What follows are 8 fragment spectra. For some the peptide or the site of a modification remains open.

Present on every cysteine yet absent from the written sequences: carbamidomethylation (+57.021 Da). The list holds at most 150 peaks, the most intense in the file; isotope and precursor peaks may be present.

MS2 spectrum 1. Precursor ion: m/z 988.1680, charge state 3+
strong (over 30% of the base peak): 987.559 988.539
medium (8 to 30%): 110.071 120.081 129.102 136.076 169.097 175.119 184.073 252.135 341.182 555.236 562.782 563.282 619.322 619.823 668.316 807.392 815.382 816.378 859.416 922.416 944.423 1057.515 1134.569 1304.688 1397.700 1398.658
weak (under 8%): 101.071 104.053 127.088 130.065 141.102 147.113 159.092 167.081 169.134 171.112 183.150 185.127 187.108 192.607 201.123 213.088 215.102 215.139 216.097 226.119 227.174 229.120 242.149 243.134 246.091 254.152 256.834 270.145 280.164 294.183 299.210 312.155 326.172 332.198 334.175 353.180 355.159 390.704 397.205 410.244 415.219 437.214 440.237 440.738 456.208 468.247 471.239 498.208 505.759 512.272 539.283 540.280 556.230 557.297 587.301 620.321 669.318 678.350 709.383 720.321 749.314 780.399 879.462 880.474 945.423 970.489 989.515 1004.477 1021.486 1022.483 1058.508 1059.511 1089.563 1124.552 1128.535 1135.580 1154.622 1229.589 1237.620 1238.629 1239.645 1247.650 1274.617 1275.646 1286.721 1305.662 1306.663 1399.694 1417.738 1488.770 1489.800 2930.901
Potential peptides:
* VDIPPTISHFVMNLPATAIEFLGCYR via the M+1 peak (0.45)
* VDIPPTISHFVMN[+0.9840]LPATAIEFLGCYR (0.40)
Assigned peaks, taking the likeliest candidate:
175.119 → y1 +R
498.208 → y3 +CY
555.236 → y4 +G
668.316 → y5 +L
815.382 → y6 +F
944.423 → y7 +E
1057.515 → y8 +I
1128.535 → y9 +A
1229.589 → y10 +T
1397.700 → y12 +PA
215.102 → b2 +VD
1089.563 → b10-H2O
187.108 → a2
252.135 → internal-PAT-H2O
270.145 → internal-PAT
326.172 → internal-DIP
341.182 → internal-PATA
415.219 → internal-TAIE
104.053 → imm. M
110.071 → imm. H
120.081 → imm. F
136.076 → imm. Y
669.318 → y5 13C
816.378 → y6 13C
945.423 → y7 13C

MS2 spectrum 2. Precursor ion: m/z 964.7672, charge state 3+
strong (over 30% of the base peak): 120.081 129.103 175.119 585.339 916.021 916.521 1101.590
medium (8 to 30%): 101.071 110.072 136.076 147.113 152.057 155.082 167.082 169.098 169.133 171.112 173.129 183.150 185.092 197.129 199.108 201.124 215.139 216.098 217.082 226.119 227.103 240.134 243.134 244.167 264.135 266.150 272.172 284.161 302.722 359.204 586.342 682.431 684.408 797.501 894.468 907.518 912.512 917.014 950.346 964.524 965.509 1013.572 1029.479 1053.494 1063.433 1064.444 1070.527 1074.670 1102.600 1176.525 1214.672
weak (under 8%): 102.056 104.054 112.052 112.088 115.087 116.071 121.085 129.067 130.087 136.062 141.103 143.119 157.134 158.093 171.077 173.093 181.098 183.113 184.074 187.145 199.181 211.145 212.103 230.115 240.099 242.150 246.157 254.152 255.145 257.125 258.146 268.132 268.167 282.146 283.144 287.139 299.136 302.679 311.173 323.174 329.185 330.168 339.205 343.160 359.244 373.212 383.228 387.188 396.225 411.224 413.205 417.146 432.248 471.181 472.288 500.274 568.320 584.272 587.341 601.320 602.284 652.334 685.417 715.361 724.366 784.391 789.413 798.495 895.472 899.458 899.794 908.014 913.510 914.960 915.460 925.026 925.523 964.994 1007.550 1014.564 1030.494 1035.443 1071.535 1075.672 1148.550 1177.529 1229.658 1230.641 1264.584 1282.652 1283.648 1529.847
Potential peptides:
* DMDREESSILSGATS[+79.9663]SMTDIVPELAR via the M+2 peak (0.25)
* DMDREESSILS[+79.9663]GATSSMTDIVPELAR via the M+2 peak (0.25)
* DMDREESSILSGATSS[+79.9663]MTDIVPELAR via the M+2 peak (0.20)
* DMDREESSILSGAT[+79.9663]SSMTDIVPELAR via the M+2 peak (0.15)
Assigned peaks, taking the likeliest candidate:
175.119 → y1 +R
246.157 → y2 +A
359.244 → y3 +L
585.339 → y5 +PE
684.408 → y6 +V
797.501 → y7 +I
912.512 → y8 +D
1013.572 → y9 +T
950.346 → b8
1063.433 → b9 +I
1176.525 → b10 +L
158.093 → y1-NH3
568.320 → y5-NH3
284.161 → y5-H2O++
1035.443 → a9
212.103 → internal-GAT-H2O
216.098 → internal-SGA
230.115 → internal-GAT
240.134 → internal-LSG-H2O
258.146 → internal-LSG
329.185 → internal-LSGA
330.168 → internal-TDI
411.224 → internal-PELA
102.056 → imm. E
104.054 → imm. M
112.088 → imm. R-NH3
586.342 → y5 13C
587.341 → y5 13C2
685.417 → y6 13C
913.510 → y8 13C
1064.444 → b9 13C
1177.529 → b10 13C

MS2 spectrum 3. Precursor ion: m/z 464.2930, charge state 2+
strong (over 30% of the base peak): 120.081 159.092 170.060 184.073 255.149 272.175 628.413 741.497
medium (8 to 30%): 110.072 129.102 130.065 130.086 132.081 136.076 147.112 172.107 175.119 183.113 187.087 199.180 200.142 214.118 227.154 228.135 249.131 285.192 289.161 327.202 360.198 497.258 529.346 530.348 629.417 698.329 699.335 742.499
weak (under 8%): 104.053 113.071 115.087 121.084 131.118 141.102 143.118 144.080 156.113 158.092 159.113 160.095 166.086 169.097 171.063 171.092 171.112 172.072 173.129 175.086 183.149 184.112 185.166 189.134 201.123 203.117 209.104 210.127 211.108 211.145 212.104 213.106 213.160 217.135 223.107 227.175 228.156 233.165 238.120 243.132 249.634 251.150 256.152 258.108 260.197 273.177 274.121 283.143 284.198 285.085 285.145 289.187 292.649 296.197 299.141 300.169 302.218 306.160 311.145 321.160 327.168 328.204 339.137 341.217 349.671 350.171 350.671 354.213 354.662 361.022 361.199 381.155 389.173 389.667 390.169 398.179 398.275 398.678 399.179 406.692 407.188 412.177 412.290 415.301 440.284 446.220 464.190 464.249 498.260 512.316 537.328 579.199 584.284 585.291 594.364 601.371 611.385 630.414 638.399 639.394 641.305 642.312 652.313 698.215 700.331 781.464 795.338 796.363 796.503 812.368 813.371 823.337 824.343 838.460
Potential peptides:
* WIVNLIR[+14.0157] (0.85)
* none of these (0.15)
Theoretical neutral mass: 926.5702 Da
Error: +1.4 ppm
Order not fixed by the main ion series: none
Assigned peaks:
189.134 → y1 +R[+14.0157]
302.218 → y2 +I
415.301 → y3 +L
529.346 → y4 +N
628.413 → y5 +V
741.497 → y6 +I
300.169 → b2 +WI
172.107 → y1-NH3
285.192 → y2-NH3
398.275 → y3-NH3
512.316 → y4-NH3
611.385 → y5-NH3
272.175 → a2
327.202 → internal-IVN
341.217 → internal-NLI
440.284 → internal-IVNL
159.092 → imm. W
160.095 → imm. W 13C
273.177 → a2 13C
328.204 → internal-IVN 13C
530.348 → y4 13C
629.417 → y5 13C
742.499 → y6 13C

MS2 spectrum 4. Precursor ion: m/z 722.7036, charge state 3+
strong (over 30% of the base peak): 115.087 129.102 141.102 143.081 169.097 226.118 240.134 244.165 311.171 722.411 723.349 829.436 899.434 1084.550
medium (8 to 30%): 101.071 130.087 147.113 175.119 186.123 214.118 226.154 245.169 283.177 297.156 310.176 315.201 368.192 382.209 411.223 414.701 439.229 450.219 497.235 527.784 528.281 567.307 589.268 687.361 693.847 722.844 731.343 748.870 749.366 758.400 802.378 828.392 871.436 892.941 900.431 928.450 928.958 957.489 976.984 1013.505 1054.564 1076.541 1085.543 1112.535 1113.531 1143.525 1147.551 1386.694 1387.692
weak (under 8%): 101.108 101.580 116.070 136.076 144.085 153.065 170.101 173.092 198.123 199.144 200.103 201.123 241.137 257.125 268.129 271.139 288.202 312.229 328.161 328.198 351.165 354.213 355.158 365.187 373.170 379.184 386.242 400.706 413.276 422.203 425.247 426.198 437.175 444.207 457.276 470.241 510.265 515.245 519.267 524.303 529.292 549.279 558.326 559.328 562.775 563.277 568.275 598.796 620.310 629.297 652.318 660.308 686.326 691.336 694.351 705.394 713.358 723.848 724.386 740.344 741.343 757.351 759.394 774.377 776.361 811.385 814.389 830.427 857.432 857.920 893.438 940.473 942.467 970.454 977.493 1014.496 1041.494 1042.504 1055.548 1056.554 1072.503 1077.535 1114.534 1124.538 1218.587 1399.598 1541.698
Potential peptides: not identified

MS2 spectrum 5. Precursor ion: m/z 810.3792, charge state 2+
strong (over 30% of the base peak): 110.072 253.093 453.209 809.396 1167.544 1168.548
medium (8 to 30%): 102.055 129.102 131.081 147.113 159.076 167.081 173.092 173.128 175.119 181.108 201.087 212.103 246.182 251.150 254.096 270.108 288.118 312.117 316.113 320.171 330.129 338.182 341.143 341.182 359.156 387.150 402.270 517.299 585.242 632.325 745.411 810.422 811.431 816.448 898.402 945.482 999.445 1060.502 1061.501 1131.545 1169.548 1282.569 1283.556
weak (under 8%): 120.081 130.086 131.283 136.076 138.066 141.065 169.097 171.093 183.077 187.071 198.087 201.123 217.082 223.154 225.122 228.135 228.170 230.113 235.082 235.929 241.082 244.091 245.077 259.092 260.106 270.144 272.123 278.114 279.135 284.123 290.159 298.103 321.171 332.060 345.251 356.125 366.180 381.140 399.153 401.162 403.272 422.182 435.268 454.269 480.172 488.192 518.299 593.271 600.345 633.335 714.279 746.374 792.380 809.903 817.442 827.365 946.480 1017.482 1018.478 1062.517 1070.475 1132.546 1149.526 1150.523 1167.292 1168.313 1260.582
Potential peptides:
* SLHDPATALEYCSR (0.99)
Theoretical neutral mass: 1618.7410 Da
Error: +1.8 ppm
Order not fixed by the main ion series: S1-L2, C12-S13
Assigned peaks:
175.119 → y1 +R
422.182 → y3 +CS
585.242 → y4 +Y
714.279 → y5 +E
827.365 → y6 +L
898.402 → y7 +A
999.445 → y8 +T
1070.475 → y9 +A
1167.544 → y10 +P
1282.569 → y11 +D
201.123 → b2 +SL
338.182 → b3 +H
453.209 → b4 +D
1149.526 → y10-H2O
1150.523 → y10-NH3
320.171 → b3-H2O
1017.482 → b10-H2O
173.128 → a2
270.144 → internal-PAT
284.123 → internal-DPA
341.182 → internal-PATA
102.055 → imm. E
110.072 → imm. H
136.076 → imm. Y
321.171 → b3-H2O 13C
1018.478 → b10-H2O 13C
1168.548 → y10 13C
1169.548 → y10 13C2

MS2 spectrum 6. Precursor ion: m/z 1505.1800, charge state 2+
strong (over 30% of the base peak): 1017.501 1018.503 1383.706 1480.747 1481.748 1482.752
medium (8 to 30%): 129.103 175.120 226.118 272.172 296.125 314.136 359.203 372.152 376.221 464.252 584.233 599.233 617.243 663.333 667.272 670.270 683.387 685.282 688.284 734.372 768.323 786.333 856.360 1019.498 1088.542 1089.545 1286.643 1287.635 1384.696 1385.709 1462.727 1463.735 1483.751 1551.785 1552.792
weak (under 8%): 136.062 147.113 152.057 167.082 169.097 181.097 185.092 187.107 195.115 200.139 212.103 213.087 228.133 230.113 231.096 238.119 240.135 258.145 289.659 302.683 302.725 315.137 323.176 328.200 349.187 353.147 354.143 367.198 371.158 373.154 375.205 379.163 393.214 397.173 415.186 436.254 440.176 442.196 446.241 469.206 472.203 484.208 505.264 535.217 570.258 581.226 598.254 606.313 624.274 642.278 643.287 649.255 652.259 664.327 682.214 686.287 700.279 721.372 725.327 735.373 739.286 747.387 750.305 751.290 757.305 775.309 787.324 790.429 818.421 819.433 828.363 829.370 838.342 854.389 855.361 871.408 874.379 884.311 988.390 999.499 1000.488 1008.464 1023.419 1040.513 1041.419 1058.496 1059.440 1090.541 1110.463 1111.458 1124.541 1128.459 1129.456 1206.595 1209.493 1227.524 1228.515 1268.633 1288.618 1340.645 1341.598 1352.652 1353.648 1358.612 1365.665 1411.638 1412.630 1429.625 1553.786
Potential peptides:
* SGSGT[+79.9663]PDTTSDASVLAPPPTAPWAGTETQK via the M+2 peak (0.75)
* S[+79.9663]GSGTPDTTSDASVLAPPPTAPWAGTETQK via the M+2 peak (0.15)
* SGS[+79.9663]GTPDTTSDASVLAPPPTAPWAGTETQK via the M+2 peak (0.05)
Assigned peaks, taking the likeliest candidate:
147.113 → y1 +K
376.221 → y3 +TQ
505.264 → y4 +E
606.313 → y5 +T
663.333 → y6 +G
734.372 → y7 +A
1017.501 → y9 +PW
1088.542 → y10 +A
1286.643 → y12 +PT
1383.706 → y13 +P
1480.747 → y14 +P
1551.785 → y15 +A
682.214 → b7
884.311 → b9 +TT
129.103 → y1-H2O
258.145 → y2-NH3
999.499 → y9-H2O
1268.633 → y12-H2O
1462.727 → y14-H2O
372.152 → b5-H3PO4
469.206 → b6-H3PO4
584.233 → b7-H3PO4
685.282 → b8-H3PO4
786.333 → b9-H3PO4
988.390 → b11-H3PO4
1358.612 → b15-H3PO4
169.097 → internal-AP
185.092 → internal-PD-CO
187.107 → internal-SV
195.115 → internal-PP
212.103 → internal-TQ-H2O
213.087 → internal-PD
230.113 → internal-TQ
296.125 → internal-PDT-H2O
314.136 → internal-PDT
367.198 → internal-PPTA
393.214 → internal-PPPT
415.186 → internal-PDTT
464.252 → internal-PPPTA
617.243 → internal-PDTTSD
315.137 → internal-PDT 13C
373.154 → b5-H3PO4 13C
686.287 → b8-H3PO4 13C
735.373 → y7 13C
1018.503 → y9 13C
1019.498 → y9 13C2
1089.545 → y10 13C
1090.541 → y10 13C2
1287.635 → y12 13C
1463.735 → y14-H2O 13C
1481.748 → y14 13C
1482.752 → y14 13C2
1483.751 → y14 13C3
1552.792 → y15 13C
1553.786 → y15 13C2

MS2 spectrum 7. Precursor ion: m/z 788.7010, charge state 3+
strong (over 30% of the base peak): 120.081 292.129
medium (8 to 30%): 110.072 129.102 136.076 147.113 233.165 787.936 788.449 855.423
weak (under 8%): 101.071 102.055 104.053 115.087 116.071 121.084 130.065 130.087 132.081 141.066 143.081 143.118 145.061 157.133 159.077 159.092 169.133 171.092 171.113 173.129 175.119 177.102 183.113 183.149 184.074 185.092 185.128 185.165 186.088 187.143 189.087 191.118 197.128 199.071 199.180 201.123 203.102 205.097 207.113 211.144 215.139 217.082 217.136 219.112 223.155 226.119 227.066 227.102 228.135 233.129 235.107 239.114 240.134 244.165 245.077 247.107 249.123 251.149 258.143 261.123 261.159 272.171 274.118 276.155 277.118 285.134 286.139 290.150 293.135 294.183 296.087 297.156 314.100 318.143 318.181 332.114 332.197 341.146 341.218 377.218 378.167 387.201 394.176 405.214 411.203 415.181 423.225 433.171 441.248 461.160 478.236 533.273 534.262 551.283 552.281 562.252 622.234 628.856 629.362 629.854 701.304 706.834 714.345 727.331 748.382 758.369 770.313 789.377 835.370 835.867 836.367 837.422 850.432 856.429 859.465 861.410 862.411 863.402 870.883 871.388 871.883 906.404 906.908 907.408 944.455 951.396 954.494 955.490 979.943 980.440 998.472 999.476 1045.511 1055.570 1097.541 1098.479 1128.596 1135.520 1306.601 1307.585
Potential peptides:
* SGFLFAASEFGNHHFYQFEK via the M+1 peak (0.99)
Theoretical neutral mass: 2362.0807 Da
Order not fixed by the main ion series: S1-G2, S8-E9, G11-N12
Assigned peaks:
147.113 → y1 +K
276.155 → y2 +E
423.225 → y3 +F
551.283 → y4 +Q
714.345 → y5 +Y
861.410 → y6 +F
998.472 → y7 +H
1135.520 → y8 +H
1306.601 → y10 +GN
727.331 → y11++ +F
835.370 → y13++ +SE
870.883 → y14++ +A
906.404 → y15++ +A
979.943 → y16++ +F
145.061 → b2 +SG
292.129 → b3 +F
405.214 → b4 +L
129.102 → y1-H2O
130.087 → y1-NH3
258.143 → y2-H2O
533.273 → y4-H2O
274.118 → b3-H2O
387.201 → b4-H2O
534.262 → b5-H2O
377.218 → a4
115.087 → internal-AA-CO
141.066 → internal-AS-H2O
143.081 → internal-AA
159.077 → internal-AS
177.102 → internal-GF-CO
189.087 → internal-SE-CO
191.118 → internal-FA-CO
199.071 → internal-SE-H2O
205.097 → internal-GF
217.082 → internal-SE
219.112 → internal-FA
233.165 → internal-FL-CO
249.123 → internal-EF-CO
261.159 → internal-FL
277.118 → internal-EF
285.134 → internal-HF
290.150 → internal-FAA
318.181 → internal-GFL
332.197 → internal-LFA
101.071 → imm. Q
102.055 → imm. E
110.072 → imm. H
120.081 → imm. F
136.076 → imm. Y
121.084 → imm. F 13C
293.135 → b3 13C
552.281 → y4 13C
835.867 → y13++ 13C
836.367 → y13++ 13C2
862.411 → y6 13C
871.388 → y14++ 13C
871.883 → y14++ 13C2
906.908 → y15++ 13C
907.408 → y15++ 13C2
980.440 → y16++ 13C
999.476 → y7 13C

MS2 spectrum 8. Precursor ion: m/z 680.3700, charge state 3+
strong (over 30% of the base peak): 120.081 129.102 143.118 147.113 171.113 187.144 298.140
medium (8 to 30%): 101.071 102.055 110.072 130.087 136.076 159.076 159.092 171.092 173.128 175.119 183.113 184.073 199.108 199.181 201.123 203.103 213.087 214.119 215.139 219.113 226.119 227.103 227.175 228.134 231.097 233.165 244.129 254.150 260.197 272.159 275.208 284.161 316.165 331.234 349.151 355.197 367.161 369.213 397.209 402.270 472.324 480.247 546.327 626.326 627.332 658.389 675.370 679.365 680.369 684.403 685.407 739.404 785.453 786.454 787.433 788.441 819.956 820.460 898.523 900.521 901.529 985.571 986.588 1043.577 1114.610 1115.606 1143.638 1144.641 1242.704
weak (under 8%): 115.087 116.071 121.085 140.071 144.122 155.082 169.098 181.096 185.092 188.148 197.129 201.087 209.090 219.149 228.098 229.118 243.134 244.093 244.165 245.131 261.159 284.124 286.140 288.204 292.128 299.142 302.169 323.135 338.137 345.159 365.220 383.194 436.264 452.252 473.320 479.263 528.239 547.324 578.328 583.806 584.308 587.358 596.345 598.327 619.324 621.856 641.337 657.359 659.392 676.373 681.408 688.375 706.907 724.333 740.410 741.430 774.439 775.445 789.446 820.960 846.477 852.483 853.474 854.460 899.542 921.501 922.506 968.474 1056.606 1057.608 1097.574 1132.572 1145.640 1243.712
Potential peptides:
* AVTEPEAVKAE[+14.0157]LEANAAAIK (0.90)
Theoretical neutral mass: 2038.0946 Da
Error: -3.2 ppm
Order not fixed by the main ion series: A1-V2, P5-E6, A7-V8, A14-A16
Assigned peaks:
147.113 → y1 +K
260.197 → y2 +I
331.234 → y3 +A
402.270 → y4 +A
658.389 → y7 +ANA
787.433 → y8 +E
900.521 → y9 +L
1043.577 → y10 +E[+14.0157]
1114.610 → y11 +A
1242.704 → y12 +K
621.856 → y12++
706.907 → y14++ +AV
819.956 → y16++ +PE
171.113 → b2 +AV
272.159 → b3 +T
129.102 → y1-H2O
130.087 → y1-NH3
1097.574 → y11-NH3
254.150 → b3-H2O
383.194 → b4-H2O
480.247 → b5-H2O
143.118 → a2
244.165 → a3
680.369 → precursor+++
214.119 → internal-AAA
298.140 → internal-PEA
397.209 → internal-PEAV
596.345 → internal-PEAVKA
102.055 → imm. E
144.122 → a2 13C
299.142 → internal-PEA 13C
659.392 → y7 13C
788.441 → y8 13C
789.446 → y8 13C2
820.460 → y16++ 13C
820.960 → y16++ 13C2
901.529 → y9 13C
1115.606 → y11 13C
1243.712 → y12 13C

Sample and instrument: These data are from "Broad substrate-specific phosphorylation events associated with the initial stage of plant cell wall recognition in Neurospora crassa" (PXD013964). Sample: Neurospora crassa. Peptides were produced with trypsin as the protease. Acquired on Q Exactive.